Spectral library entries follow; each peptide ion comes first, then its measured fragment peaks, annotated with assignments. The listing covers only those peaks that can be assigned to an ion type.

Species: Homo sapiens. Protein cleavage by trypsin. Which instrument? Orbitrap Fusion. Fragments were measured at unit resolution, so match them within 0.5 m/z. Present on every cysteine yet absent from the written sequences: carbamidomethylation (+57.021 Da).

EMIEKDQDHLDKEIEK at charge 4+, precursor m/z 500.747
```text
102.14 (8) <a1+>
110.06 (9) <immonium H>
129.08 (60) <y1-H2O+>
147.07 (21) <y1+>
233.10 (13) <a2+>
276.12 (13) <y2+>
389.23 (15) <y3+>
437.95 (9) <b7++ or y7++>
457.17 (8) <y11+++>
496.52 (82) <precursor-H2O++++>
518.30 (9) <y4+>
563.97 (13) <y9++ or b9++>
580.80 (100) <y14+++>
627.89 (10) <y10++>
646.24 (12) <y5+>
685.39 (48) <y11++>
749.44 (44) <y12++>
761.29 (15) <y6+>
813.94 (44) <y13++>
874.38 (9) <b7+ or y7+>
```
Estimated confidence: secure